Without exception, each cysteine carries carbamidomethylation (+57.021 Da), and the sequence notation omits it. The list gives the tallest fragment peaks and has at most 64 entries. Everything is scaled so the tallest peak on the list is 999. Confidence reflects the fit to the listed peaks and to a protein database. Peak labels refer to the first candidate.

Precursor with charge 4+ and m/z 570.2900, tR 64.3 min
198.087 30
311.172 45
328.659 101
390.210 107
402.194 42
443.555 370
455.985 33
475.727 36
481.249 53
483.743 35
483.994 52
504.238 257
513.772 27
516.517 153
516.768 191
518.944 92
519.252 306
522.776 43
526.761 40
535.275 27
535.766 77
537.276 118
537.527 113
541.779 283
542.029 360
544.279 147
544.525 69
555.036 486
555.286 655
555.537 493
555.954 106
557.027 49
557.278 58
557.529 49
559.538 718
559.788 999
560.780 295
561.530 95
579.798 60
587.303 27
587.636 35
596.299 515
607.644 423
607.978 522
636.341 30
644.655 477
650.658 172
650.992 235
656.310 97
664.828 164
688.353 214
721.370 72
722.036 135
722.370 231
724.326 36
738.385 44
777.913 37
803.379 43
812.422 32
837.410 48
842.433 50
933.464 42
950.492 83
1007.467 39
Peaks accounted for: 390.210 y(3) +QSR, 519.252 y(4) +E, 656.310 y(5) +H, 328.659 y(5)(2+), 803.379 y(6) +F, 402.194 y(6)(2+), 475.727 y(7)(2+) +F, 1007.467 y(8) +G, 504.238 y(8)(2+), 560.780 y(9)(2+) +L, 596.299 y(10)(2+) +A, 664.828 y(11)(2+) +H, 443.555 y(11)(3+), 721.370 y(12)(2+) +L, 481.249 y(12)(3+), 777.913 y(13)(2+) +I, 518.944 y(13)(3+), 842.433 y(14)(2+) +E, 607.644 y(15)(3+) +H, 650.658 y(16)(3+) +E, 688.353 y(17)(3+) +I, 516.517 y(17)(4+), 722.036 y(18)(3+) +T, 541.779 y(18)(4+), 724.326 b(6), 837.410 b(7) +I, 950.492 b(8) +L, 544.279 b(9)(2+) +H, 579.798 b(10)(2+) +A, 636.341 b(11)(2+) +L, 738.385 b(13)(2+) +GF, 587.303 b(15)(3+) +FH, 198.087 b(2)-H2O, 311.172 b(3)-H2O, 535.275 b(9)-H2O(2+), 516.768 y(17)(4+) 13C, 542.029 y(18)(4+) 13C, 587.636 b(15)(3+) 13C, 607.978 y(15)(3+) 13C, 650.992 y(16)(3+) 13C, 722.370 y(18)(3+) 13C
Likeliest peptide: [Carbamyl]-ATIEHEILHALGFFHEQSR
Confidence: 55%
Alternative assignments: none found
Observed mass: 2277.131 Da

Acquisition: Sample organism: Mus musculus. Sample conditions: genotype: humanized sickle cell disease (Townes); material: urinary exosomes. Protein digestion was performed with trypsin. Run on LTQ Orbitrap, fragmented with CID.